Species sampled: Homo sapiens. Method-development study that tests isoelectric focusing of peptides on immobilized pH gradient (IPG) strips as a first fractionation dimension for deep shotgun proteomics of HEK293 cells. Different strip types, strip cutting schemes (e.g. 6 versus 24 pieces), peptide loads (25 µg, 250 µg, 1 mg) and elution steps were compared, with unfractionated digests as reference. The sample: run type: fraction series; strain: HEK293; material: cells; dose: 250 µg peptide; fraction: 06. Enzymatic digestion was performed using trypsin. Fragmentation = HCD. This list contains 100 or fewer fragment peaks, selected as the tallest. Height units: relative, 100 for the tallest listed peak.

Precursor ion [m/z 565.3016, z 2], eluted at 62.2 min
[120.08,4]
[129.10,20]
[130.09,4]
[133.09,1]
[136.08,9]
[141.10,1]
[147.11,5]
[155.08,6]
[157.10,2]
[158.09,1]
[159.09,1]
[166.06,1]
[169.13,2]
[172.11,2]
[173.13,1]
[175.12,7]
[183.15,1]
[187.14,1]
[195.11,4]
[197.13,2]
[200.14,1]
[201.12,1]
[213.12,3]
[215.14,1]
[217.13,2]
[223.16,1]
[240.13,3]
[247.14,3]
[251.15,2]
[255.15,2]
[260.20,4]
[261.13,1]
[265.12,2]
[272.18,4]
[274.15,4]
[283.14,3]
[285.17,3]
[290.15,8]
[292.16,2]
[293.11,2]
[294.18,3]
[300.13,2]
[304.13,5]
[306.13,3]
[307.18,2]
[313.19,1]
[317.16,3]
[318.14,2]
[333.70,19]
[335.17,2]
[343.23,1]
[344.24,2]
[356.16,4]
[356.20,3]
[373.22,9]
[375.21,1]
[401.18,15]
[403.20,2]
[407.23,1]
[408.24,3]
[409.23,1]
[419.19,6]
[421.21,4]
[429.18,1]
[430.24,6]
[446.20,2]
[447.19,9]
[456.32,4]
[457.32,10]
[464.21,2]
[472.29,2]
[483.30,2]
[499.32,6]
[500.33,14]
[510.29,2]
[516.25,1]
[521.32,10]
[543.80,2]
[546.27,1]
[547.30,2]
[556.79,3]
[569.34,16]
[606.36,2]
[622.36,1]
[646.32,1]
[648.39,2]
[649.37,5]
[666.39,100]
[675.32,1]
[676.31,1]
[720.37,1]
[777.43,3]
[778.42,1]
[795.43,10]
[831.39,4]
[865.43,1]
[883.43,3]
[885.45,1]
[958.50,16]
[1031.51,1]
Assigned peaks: 175.12 -> y1, 373.22 -> y3, 472.29 -> y4, 569.34 -> y5, 285.17 -> y5 2+, 666.39 -> y6, 333.70 -> y6 2+, 795.43 -> y7, 958.50 -> y8, 172.11 -> b1, 335.17 -> b2, 464.21 -> b3, 158.09 -> y1-NH3, 648.39 -> y6-H2O, 649.37 -> y6-NH3, 777.43 -> y7-H2O, 317.16 -> b2-H2O, 318.14 -> b2-NH3, 446.20 -> b3-H2O, 447.19 -> b3-NH3, 307.18 -> a2, 556.79 -> parent-NH3 2+, 169.13 -> int(PV-CO), 195.11 -> int(PP), 197.13 -> int(PV), 265.12 -> int(YE-CO), 293.11 -> int(YE), 294.18 -> int(PPV), 136.08 -> imm. Y
Hits: {"[+43.0058]-KYEPPVPTR": 0.98}
Precursor error: -3.6 ppm; Bond coverage: 7 of 8; Protein match: 26S proteasome regulatory subunit 4 (PSMC1, P62191); Position in protein: 24-32; Measured neutral mass: 1128.589 Da; Order taken from the database: P7-T8